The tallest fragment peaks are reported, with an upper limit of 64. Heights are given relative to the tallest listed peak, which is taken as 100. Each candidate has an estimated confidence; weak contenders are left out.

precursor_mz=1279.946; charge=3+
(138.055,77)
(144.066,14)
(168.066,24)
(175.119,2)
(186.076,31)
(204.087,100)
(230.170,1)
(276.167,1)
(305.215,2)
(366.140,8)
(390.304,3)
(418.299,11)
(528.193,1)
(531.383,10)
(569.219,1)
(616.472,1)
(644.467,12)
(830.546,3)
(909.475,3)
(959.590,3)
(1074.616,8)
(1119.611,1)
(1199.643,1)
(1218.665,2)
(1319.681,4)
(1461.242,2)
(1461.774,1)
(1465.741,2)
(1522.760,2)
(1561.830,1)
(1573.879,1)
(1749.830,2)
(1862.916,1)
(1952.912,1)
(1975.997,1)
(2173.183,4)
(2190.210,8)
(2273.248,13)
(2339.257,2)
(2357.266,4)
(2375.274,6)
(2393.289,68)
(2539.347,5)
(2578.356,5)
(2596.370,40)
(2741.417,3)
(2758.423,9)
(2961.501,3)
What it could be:
  [TMTpro]-ILIWEDGSLEINN[Glycan:HexNAc5Hex3Fuc1]ITR [0.90]
Calculated monoisotopic mass: 3836.8149 Da
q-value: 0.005
From protein: Contactin-1 (Cntn1, Q63198)
Organism: Rattus norvegicus
Residues whose order the peaks leave open: G7-S8, L9-I11, N12-I14
Labelled peaks:
138.06  oxonium HexNAc fragment
144.07  oxonium HexNAc fragment
168.07  oxonium HexNAc-2H2O
175.12  y1
186.08  oxonium HexNAc-H2O
204.09  oxonium HexNAc
276.17  y2
305.22  whole tag
366.14  oxonium HexHexNAc
390.30  a1
418.30  b1
528.19  oxonium Hex2HexNAc
531.38  b2
616.47  a3
644.47  b3
830.55  b4
959.59  b5
1074.62  b6
1218.67  b8
1573.88  b11
2190.21  Y0
2393.29  Y1
2539.35  Y1+Fuc
2596.37  Y2
2758.42  Y3

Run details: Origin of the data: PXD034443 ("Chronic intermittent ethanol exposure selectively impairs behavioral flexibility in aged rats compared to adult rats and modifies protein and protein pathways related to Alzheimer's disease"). The sample comes from Rattus norvegicus. The sample: material: hippocampus; time: aged (70 weeks old at start); tmt mix: ethanol gavage and water gavage rats; fraction: 4. enzyme=trypsin. Tandem mass spectra were obtained on Q Exactive HF.